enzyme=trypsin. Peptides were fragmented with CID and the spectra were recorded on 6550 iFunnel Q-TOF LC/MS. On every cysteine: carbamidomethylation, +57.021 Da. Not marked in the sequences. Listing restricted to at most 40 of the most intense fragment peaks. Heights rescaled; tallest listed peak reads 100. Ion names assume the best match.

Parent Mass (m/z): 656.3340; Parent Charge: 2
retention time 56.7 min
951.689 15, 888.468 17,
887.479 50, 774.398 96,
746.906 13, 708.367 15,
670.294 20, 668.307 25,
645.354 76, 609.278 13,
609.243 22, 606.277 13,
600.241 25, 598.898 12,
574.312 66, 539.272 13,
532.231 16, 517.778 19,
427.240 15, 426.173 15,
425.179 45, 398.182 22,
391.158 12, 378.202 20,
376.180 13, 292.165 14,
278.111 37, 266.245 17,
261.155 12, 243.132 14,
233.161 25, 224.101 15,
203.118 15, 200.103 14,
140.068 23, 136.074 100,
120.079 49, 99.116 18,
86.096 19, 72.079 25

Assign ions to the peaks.
y4 = 378.202, y6 = 574.312, y7 = 645.354, y8 = 774.398, y9 = 887.479, y10^2+ = 517.778, b3 = 278.111, b4 = 425.179, int. LE = 243.132, imm(V) = 72.079, imm(L/I) = 86.096, imm(F) = 120.079, imm(Y) = 136.074

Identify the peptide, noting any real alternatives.
#1 GGYFLEAPVSGSK, 0.99